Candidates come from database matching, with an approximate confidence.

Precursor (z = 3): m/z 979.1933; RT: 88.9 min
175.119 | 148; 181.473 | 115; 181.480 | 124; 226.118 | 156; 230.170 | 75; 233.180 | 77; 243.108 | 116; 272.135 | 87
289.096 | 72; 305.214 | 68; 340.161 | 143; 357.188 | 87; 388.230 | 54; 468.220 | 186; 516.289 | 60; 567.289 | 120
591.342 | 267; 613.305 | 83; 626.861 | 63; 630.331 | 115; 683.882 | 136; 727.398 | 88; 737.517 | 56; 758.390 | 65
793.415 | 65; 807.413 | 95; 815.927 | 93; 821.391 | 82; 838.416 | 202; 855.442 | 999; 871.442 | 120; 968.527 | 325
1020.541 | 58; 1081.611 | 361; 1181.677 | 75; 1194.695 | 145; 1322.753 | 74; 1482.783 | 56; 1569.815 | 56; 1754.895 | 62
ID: (tmtpro)-K(tmtpro)NTNDANSC(cam)QIIIPQNQVNR - 99%
PTMs: a TMTpro tag on the N-terminus, a TMTpro tag on K1 and carbamidomethylation on C9 | Molecular formula: C110[13C]14H209N35[15N]4O40S | Calculated monoisotopic mass: 2934.5591 Da | Explained intensity: 86% | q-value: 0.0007 | Measured neutral mass: 2934.558 Da | Peptide ends: one end was not made by the enzyme
Interpreted peaks: [(855.44, "y7"), (1081.61, "y9"), (968.53, "y8"), (591.34, "b5 2+"), (838.42, "y7-NH3"), (468.22, "int PQNQ"), (226.12, "int PQ"), (175.12, "y1"), (1194.70, "y10"), (340.16, "int PQN"), (683.88, "b7 2+"), (567.29, "int PQNQV"), (871.44, "b10 2+"), (243.11, "int QN"), (630.33, "y5"), (807.41, "b9 2+"), (727.40, "b8 2+"), (272.14, "y2-NH3"), (613.31, "y5-NH3"), (1181.68, "b5"), (1322.75, "y11"), (289.10, "int C(cam)Q"), (305.21, "intact tag"), (758.39, "y6"), (626.86, "b6 2+"), (1754.90, "y15"), (516.29, "y4"), (1482.78, "y12"), (1569.82, "y13"), (737.52, "b1"), (388.23, "y3")]

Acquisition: Species listed for the study: Homo sapiens and Mus musculus. The sample: run type: fraction series; material: hippocampus; tmt channels: wild type and Crbn knockout mice (4 each); fraction: 14. Protease: trypsin. These are HCD spectra acquired on Orbitrap Eclipse.